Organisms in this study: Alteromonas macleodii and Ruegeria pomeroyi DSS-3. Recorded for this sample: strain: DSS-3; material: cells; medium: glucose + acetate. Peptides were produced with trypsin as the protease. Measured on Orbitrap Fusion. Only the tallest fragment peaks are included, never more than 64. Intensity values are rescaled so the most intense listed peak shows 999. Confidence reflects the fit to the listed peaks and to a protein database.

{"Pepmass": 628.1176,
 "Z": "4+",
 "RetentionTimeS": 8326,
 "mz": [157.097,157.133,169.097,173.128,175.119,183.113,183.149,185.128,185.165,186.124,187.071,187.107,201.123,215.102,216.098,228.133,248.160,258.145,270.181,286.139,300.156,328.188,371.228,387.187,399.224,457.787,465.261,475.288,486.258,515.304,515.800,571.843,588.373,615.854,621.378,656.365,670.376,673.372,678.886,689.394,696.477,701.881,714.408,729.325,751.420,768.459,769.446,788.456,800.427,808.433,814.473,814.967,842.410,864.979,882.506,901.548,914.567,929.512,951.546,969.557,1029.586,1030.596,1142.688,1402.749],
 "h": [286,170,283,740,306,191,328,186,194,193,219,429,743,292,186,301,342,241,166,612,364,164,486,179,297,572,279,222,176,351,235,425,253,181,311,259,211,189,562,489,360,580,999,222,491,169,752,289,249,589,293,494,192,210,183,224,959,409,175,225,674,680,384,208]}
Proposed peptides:
* IKELEGVLSLADVIDPTKLSGAIK, 99%
PTMs: none
Calculated monoisotopic mass: 2508.4415 Da
Precursor error: -0.1 ppm
Cleavages seen: 14 of 23
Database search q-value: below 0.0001
Protein match: Transcription elongation factor GreA (greA, Q5LXA4)
Protein's organism: Ruegeria pomeroyi
Measured neutral mass: 2508.441 Da
Assigned peaks: int(SGA) at 216.098; int(LSG) at 258.145; int(GVL) at 270.181; int(EGV) at 286.139; int(LEG) at 300.156; int(DVI) at 328.188; b3 at 371.228; int(SLAD) at 387.187; int(LEGV) at 399.224; y9++ at 457.787; y5 at 475.288; y10++ at 515.304; y11++ at 571.843; y6 at 588.373; y12++ at 621.378; b6 at 670.376; y13++ at 678.886; y14++ at 714.408; b7 at 769.446; b23+++ at 788.456; y16++ at 814.473; y16++ iso1 at 814.967; y9 at 914.567; b9-H2O at 951.546; b9 at 969.557; y10 at 1029.586; y10 iso1 at 1030.596; y11 at 1142.688